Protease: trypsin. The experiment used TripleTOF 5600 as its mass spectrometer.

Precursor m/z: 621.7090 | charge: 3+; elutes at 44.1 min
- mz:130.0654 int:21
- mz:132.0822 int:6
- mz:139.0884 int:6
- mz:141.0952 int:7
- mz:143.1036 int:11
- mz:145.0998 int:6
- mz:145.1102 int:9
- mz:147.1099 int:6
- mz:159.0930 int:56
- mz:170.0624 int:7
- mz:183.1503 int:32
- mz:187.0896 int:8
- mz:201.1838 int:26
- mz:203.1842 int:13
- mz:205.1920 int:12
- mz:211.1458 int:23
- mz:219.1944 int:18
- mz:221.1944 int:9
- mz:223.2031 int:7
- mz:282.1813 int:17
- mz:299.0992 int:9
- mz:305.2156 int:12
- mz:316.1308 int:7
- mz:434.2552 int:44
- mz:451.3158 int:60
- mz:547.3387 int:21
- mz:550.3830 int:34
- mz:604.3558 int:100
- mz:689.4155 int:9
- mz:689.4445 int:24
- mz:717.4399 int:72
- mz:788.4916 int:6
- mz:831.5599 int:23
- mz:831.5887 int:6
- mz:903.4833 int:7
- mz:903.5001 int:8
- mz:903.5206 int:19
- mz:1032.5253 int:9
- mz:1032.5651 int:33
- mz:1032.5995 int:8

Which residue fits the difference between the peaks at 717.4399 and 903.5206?
The peaks are 186.0807 apart, matching tryptophan (W) with residue mass 186.0793.

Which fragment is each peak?
ion	m/z
immonium W	159.0930
PLA internal	282.1813
WE internal	316.1308
b1	434.2552
y1	451.3158
b2	547.3387
y2	550.3830
b3	604.3558
a4	689.4445
b4	717.4399
y5	831.5599
b5	903.5206
b6	1032.5651

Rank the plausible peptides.
1. [+304.2054]-ELGIWEPLAVK[+304.2054] - 99%

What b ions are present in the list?
b1, b2, b3, b4, b5 and b6.

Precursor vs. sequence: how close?
Using the theoretical m/z of 621.7115, one obtains an error of -4.0 ppm.

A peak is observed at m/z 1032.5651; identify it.
You are looking at b6 at m/z 1032.5651, which corresponds to the first 6 residues (ELGIWE), charge 1+.

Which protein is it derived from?
T-complex protein 1 subunit gamma (CCT3, A0ABI7XF76), residues 492 to 502.